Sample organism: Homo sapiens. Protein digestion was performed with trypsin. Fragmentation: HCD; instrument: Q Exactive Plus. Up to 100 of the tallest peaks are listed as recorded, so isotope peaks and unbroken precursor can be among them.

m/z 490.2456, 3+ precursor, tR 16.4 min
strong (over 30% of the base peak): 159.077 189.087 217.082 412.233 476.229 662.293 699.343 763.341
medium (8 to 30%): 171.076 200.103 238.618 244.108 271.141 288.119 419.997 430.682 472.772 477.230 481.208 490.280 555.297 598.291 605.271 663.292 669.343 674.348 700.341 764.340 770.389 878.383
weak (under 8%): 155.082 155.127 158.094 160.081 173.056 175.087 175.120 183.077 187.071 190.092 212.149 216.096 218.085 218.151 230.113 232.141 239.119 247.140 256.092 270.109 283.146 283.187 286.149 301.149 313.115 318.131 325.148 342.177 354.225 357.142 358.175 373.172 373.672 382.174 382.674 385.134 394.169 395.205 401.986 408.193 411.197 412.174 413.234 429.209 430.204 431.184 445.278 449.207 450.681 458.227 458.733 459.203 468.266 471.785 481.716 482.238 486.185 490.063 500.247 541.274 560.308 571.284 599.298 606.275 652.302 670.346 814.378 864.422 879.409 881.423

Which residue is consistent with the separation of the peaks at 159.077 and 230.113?
The interval measures 71.036 and matches alanine (A), residue mass 71.037.

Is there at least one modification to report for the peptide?
Yes, as follows: a heavy SILAC label on K16.

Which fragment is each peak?
155.127 -> y1 +K(+8.01) | 212.149 -> y2 +G | 283.187 -> y3 +A | 354.225 -> y4 +A | 468.266 -> y5 +N | 555.297 -> y6 +S | 669.343 -> y7 +N | 770.389 -> y8 +T | 159.077 -> b2 +SA | 230.113 -> b3 +A | 358.175 -> b4 +Q | 429.209 -> b5 +A | 500.247 -> b6 +A | 571.284 -> b7 +A | 699.343 -> b8 +Q | 881.423 -> y9-17 | 411.197 -> b5-18 | 482.238 -> b6-18 | 160.081 -> b2 iso1 | 670.346 -> y7 iso1 | 700.341 -> b8 iso1

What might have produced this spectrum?
SAAQAAAQTNSNAAGK(+8.01) (99%)

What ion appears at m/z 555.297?
m/z 555.297 is assigned as y6, that is, the last 6 residues (SNAAGK), charge 1+.